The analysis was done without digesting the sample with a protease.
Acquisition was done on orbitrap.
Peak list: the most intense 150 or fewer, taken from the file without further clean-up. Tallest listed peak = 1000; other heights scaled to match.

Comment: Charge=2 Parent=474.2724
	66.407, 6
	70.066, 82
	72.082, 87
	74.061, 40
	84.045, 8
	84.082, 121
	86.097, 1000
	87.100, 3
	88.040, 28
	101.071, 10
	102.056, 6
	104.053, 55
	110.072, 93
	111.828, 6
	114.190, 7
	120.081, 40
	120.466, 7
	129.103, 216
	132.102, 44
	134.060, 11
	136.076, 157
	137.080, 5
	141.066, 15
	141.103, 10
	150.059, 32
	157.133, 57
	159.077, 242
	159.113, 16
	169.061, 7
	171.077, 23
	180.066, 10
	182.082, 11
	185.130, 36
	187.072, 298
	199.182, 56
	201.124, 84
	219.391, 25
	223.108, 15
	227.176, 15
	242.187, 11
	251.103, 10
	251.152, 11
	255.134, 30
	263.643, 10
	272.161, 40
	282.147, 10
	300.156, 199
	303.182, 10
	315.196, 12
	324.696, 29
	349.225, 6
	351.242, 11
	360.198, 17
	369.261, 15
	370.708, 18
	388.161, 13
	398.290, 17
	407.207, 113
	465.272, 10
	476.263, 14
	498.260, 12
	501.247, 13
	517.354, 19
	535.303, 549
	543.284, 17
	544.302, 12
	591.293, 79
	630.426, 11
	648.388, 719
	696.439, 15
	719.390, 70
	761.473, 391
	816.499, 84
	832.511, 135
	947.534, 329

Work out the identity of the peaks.
74.061 → imm T
84.082 → imm K-NH3
86.097 → imm L/I
87.100 → imm L/I iso1
88.040 → a1
104.053 → imm M
150.059 → y1
157.133 → int(AL-CO)
159.077 → a2
169.061 → b2-H2O
185.130 → int(AL)
187.072 → b2
199.182 → int(LL-CO)
227.176 → int(LL)
242.187 → int(LK)
251.103 → y2
272.161 → a3
282.147 → b3-H2O
300.156 → b3
324.696 → y5^2+
349.225 → b6^2+
398.290 → int(LKR)
407.207 → y3
535.303 → y4
648.388 → y5
761.473 → y6
832.511 → y7
947.534 → p

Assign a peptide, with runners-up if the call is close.
DALLKRTM
Probability correct: 99%
Other possibilities: nothing close

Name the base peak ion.
That's imm L/I at m/z 86.097, in other words the immonium ion of leucine or isoleucine.